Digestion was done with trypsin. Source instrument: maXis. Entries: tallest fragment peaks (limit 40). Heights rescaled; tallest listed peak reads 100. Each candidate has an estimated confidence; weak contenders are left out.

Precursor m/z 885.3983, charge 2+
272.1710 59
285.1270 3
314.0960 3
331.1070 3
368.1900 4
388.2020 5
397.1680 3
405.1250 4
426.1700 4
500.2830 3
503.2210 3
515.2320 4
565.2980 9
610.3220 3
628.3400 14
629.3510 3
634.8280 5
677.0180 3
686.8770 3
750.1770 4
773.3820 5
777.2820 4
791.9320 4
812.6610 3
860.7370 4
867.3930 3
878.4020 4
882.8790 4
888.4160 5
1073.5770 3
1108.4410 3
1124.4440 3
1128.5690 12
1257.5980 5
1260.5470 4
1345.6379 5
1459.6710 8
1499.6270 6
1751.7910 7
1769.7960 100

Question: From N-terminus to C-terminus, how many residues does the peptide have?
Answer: The peptide is 15 residues long.

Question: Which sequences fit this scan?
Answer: YFDSEDSNALQIDPR
Certainty: secure, 99%

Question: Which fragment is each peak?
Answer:
m/z 1769.7960: precursor
m/z 272.1710: y2
m/z 628.3400: y5
m/z 1128.5690: y10
m/z 1459.6710: y13
m/z 1257.5980: y11
m/z 426.1700: b3
m/z 500.2830: y4
m/z 610.3220: y5-H2O
m/z 1124.4440: b10-H2O

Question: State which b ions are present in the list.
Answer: b3.

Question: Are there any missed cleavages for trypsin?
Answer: No missed sites.

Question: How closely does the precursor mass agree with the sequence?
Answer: m/z (calc) = 885.4025; error = -4.7 ppm.